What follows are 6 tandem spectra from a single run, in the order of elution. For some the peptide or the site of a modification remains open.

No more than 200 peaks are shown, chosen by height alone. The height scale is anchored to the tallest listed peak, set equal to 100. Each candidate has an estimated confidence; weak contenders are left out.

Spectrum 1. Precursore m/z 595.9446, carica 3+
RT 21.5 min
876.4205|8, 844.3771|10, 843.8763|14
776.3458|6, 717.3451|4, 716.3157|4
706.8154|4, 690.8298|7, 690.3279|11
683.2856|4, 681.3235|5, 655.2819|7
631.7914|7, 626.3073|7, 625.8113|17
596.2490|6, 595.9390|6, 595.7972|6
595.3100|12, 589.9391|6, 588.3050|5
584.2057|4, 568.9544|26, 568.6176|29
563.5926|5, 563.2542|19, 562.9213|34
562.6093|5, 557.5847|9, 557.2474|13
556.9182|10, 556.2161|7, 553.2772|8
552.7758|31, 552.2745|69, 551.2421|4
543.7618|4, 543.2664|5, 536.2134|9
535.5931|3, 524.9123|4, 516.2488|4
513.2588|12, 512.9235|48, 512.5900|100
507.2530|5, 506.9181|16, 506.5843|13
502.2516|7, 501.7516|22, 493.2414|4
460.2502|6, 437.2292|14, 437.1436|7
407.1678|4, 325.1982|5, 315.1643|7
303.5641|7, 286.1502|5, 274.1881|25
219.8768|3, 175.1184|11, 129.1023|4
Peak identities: 175.1184 (y1), 274.1881 (y2), 286.1502 (y5-NH3²⁺), 407.1678 (b3), 437.1436 (internal C[Trioxidation]RE), 437.2292 (y7²⁺), 460.2502 (y4), 493.2414 (y8-NH3²⁺), 501.7516 (y8²⁺), 502.2516 (y8²⁺ 13C), 512.5900 (y12³⁺), 512.9235 (y12³⁺ 13C), 513.2588 (y12³⁺ 13C2), 536.2134 (b4), 543.2664 (y9-H2O²⁺), 552.2745 (y9²⁺), 552.7758 (y9²⁺ 13C), 553.2772 (y9²⁺ 13C2), 562.9213 (y13³⁺), 563.2542 (y13³⁺ 13C), 563.5926 (y13³⁺ 13C2), 588.3050 (y5), 589.9391 (p-H2O³⁺), 595.9390 (p³⁺), 625.8113 (y10²⁺), 626.3073 (y10²⁺ 13C), 655.2819 (b10-NH3²⁺), 681.3235 (y11-H2O²⁺), 683.2856 (b5), 690.3279 (y11²⁺), 690.8298 (y11²⁺ 13C), 717.3451 (y6), 843.8763 (y13²⁺), 844.3771 (y13²⁺ 13C)
Candidate sequences:
* VC[Trioxidation]REFTEREQGEVR: strong
Elemental formula: C71H116N24O28S; Source protein: Ubiquitin carboxyl-terminal hydrolase isozyme L1 (UCHL1, P23356)

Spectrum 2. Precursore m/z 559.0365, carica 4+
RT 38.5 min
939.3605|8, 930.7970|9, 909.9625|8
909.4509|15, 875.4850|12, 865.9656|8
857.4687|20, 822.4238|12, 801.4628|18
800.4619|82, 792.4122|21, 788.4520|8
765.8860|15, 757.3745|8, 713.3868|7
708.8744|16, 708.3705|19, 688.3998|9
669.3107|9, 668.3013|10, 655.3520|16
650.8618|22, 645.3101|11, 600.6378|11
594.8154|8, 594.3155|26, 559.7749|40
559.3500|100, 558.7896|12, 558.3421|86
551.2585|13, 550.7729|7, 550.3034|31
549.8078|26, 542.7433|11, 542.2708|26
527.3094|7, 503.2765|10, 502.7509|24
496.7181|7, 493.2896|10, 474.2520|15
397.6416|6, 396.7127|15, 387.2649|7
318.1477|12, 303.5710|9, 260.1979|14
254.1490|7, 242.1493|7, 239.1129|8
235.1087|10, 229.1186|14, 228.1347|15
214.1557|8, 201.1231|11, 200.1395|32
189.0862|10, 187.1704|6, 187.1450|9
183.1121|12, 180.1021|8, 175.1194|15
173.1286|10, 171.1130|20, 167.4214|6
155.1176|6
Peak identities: 200.1395 (a2), 228.1347 (b2), 254.1490 (y6³⁺), 260.1979 (y2), 493.2896 (y8²⁺), 503.2765 (y4), 594.3155 (y10²⁺), 594.8154 (y10²⁺ 13C), 650.8618 (y11²⁺), 708.3705 (y12²⁺), 708.8744 (y12²⁺ 13C), 757.3745 (y13-NH3²⁺), 765.8860 (y13²⁺), 822.4238 (y14²⁺), 857.4687 (y7), 909.4509 (y16²⁺)
Candidate sequences:
* NLTSSSLN[Deamidated]DISDKPEKDQLK: very strong
Elemental formula: C93H157N25O38; Source protein: Electrogenic sodium bicarbonate cotransporter 1 (SLC4A4, Q9GL77)

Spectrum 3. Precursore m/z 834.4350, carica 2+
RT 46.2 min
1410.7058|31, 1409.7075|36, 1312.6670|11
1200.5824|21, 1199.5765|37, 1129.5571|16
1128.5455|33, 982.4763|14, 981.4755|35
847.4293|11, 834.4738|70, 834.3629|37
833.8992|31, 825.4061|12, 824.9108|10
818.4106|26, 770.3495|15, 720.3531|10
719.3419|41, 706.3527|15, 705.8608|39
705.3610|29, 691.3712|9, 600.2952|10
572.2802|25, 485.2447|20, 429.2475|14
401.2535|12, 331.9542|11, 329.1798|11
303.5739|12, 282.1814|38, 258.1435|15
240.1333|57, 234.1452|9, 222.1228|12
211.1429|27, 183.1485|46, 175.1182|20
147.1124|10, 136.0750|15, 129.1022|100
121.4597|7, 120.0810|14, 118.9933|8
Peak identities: 120.0810 (immonium F), 129.1022 (y1-H2O), 136.0750 (immonium Y), 147.1124 (y1), 183.1485 (internal PL-CO), 211.1429 (internal PL), 234.1452 (y2), 240.1333 (b2-H2O), 258.1435 (b2), 282.1814 (internal PLA), 429.2475 (internal PLAF), 485.2447 (y4), 572.2802 (y5), 600.2952 (y10²⁺), 705.3610 (y12²⁺), 705.8608 (y12²⁺ 13C), 719.3419 (y6), 818.4106 (y7), 825.4061 (p-NH3²⁺), 981.4755 (y8), 982.4763 (y8 13C), 1128.5455 (y9), 1129.5571 (y9 13C), 1199.5765 (y10), 1200.5824 (y10 13C), 1312.6670 (y11), 1409.7075 (y12), 1410.7058 (y12 13C)
Candidate sequences:
* EKPLAFYVFSHNSK as its M+1 isotope: very strong
Elemental formula: C79H115N19O21; Source protein: Aldehyde dehydrogenase family 3 member A2 (ALDH3A2, A0A3Q1LJ52)

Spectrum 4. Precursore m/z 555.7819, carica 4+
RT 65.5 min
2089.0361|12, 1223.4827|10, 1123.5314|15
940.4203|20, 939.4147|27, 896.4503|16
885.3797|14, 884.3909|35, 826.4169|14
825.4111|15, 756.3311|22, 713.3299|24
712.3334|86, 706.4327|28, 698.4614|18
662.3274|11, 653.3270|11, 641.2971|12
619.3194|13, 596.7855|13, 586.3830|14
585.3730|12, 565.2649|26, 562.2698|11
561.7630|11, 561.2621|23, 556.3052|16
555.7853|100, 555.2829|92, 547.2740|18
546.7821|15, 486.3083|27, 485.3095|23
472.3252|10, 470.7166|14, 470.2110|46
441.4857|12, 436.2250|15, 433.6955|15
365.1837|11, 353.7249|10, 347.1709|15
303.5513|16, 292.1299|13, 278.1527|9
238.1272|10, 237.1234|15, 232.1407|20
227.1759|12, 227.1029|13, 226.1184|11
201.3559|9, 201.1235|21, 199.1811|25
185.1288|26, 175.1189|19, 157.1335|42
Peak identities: 157.1335 (a2), 185.1288 (b2), 278.1527 (y2), 347.1709 (y3-H2O), 365.1837 (y3), 436.2250 (y4), 565.2649 (y5), 653.3270 (b12-H2O²⁺), 662.3274 (b12²⁺), 712.3334 (y6), 825.4111 (y7), 826.4169 (y7 13C), 896.4503 (y8), 1123.5314 (b10)
Candidate sequences:
* LAPRPQSEEDLSALFEASMK as its M+1 isotope: strong
Elemental formula: C96H155N25O33S; Source protein: Hydroxyacid-oxoacid transhydrogenase, mitochondrial (ADHFE1, A6QP15)

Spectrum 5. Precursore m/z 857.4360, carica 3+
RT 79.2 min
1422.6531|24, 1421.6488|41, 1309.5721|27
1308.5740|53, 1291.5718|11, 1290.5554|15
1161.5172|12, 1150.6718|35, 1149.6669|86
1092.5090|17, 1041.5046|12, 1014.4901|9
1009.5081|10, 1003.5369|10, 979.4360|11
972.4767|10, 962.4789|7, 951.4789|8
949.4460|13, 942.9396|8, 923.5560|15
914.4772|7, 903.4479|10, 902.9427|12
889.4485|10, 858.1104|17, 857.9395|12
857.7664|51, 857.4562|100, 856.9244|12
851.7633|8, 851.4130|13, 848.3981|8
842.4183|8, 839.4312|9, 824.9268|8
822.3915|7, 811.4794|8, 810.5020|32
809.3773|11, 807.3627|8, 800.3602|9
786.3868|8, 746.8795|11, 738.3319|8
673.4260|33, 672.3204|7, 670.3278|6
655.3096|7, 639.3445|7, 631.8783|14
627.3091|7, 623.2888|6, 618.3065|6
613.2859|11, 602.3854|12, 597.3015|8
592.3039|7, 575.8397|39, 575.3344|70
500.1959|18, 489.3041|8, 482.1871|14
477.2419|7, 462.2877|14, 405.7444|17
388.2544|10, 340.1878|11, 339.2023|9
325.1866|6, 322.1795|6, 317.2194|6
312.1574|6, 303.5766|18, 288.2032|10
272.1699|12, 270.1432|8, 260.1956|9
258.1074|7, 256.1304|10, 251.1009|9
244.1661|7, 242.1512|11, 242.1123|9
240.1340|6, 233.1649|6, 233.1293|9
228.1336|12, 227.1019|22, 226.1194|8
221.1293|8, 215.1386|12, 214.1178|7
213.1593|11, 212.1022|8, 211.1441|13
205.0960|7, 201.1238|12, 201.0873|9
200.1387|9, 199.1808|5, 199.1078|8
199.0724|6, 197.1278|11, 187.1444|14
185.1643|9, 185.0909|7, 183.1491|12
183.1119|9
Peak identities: 183.1119 (internal LS-H2O), 183.1491 (internal LP-CO), 187.1444 (internal LT-CO), 197.1278 (internal LT-H2O), 199.1078 (internal PE-CO), 201.1238 (internal LS), 211.1441 (internal LP), 215.1386 (internal LT), 227.1019 (internal PE), 228.1336 (a2), 242.1512 (internal AGL), 256.1304 (b2), 260.1956 (y2), 317.2194 (y3), 340.1878 (internal ELP), 388.2544 (y4), 405.7444 (y8²⁺), 462.2877 (y9²⁺), 477.2419 (internal PELH), 482.1871 (b4-H2O), 489.3041 (y5), 500.1959 (b4), 575.3344 (y11²⁺), 575.8397 (y11²⁺ 13C), 602.3854 (y6), 613.2859 (b5), 631.8783 (y12²⁺), 673.4260 (y7), 807.3627 (b7), 851.7633 (p-NH3³⁺), 923.5560 (y9), 949.4460 (b17²⁺), 1041.5046 (b19²⁺), 1092.5090 (b10), 1149.6669 (y11), 1150.6718 (y11 13C), 1161.5172 (b11-H2O), 1290.5554 (b12-H2O), 1308.5740 (b12), 1309.5721 (b12 13C), 1421.6488 (b13), 1422.6531 (b13 13C)
Candidate sequences:
* [Formyl]-INEDIGHGDLSELPELHALTAGLK: weak

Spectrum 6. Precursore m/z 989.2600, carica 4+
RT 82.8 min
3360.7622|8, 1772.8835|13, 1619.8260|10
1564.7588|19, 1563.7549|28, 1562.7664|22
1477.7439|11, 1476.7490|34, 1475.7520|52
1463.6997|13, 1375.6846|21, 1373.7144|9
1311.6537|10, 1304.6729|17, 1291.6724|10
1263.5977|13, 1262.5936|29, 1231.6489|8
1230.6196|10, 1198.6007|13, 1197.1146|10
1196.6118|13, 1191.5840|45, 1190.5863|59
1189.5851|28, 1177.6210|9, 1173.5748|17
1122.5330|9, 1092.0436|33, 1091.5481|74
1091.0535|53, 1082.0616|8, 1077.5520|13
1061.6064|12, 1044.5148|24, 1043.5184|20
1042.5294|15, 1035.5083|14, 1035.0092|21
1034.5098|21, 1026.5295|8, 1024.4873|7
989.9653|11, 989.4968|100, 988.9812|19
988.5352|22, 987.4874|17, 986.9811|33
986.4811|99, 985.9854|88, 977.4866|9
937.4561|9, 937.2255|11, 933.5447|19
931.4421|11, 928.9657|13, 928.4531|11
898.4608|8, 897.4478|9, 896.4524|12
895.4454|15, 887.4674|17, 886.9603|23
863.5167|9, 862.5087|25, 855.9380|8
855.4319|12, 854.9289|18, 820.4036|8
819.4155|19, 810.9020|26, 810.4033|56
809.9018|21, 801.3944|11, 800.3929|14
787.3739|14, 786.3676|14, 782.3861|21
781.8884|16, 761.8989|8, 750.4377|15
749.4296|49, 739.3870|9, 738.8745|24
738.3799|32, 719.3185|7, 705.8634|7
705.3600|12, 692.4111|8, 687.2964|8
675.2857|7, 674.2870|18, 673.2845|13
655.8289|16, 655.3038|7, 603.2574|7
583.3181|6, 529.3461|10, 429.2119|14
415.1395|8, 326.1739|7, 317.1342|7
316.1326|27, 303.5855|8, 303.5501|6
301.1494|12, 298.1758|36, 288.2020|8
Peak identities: 288.2020 (y2), 298.1758 (internal PIS), 529.3461 (y4), 655.8289 (b11²⁺), 692.4111 (y5), 705.3600 (b12²⁺), 705.8634 (b12²⁺ 13C), 738.3799 (y13²⁺), 749.4296 (y6), 750.4377 (y6 13C), 761.8989 (b13²⁺), 781.8884 (y14²⁺), 782.3861 (y14²⁺ 13C), 810.4033 (b14-H2O²⁺), 810.9020 (b14-H2O²⁺ 13C), 819.4155 (b14²⁺), 854.9289 (b15²⁺), 855.4319 (b15²⁺ 13C), 855.9380 (b15²⁺ 13C2), 862.5087 (y7), 863.5167 (y7 13C), 886.9603 (y16²⁺), 887.4674 (y16²⁺ 13C), 928.4531 (b16²⁺), 933.5447 (y8), 977.4866 (b17-NH3²⁺), 985.9854 (b17²⁺), 986.4811 (b17²⁺ 13C), 986.9811 (b17²⁺ 13C2), 987.4874 (b17²⁺ 13C3), 1026.5295 (b9), 1034.5098 (b18²⁺), 1035.0092 (b18²⁺ 13C), 1035.5083 (b18²⁺ 13C2), 1061.6064 (y9), 1082.0616 (b19-H2O²⁺), 1091.0535 (b19²⁺), 1091.5481 (b19²⁺ 13C), 1092.0436 (b19²⁺ 13C2), 1173.5748 (b10), 1230.6196 (b22-H2O²⁺), 1291.6724 (y11), 1475.7520 (y13), 1476.7490 (y13 13C), 1477.7439 (y13 13C2), 1562.7664 (y14), 1619.8260 (b14-H2O), 1772.8835 (y16)
Candidate sequences:
* DIVADDRIQFHVLDAFDPLPISPSDDQALGYQLLR as its M+1 isotope: very strong
Elemental formula: C178H274N46O56; Source protein: N-fatty-acyl-amino acid synthase/hydrolase PM20D1 (PM20D1, Q2T9M7)

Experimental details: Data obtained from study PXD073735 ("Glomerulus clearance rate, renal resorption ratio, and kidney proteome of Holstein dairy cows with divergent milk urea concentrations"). In terms of species, the sample is from Bos taurus. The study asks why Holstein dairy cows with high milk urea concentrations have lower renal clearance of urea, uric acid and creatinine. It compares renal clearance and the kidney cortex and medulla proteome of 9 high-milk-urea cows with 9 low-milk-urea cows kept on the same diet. For digestion, trypsin was used. Instrument: Q Exactive HF.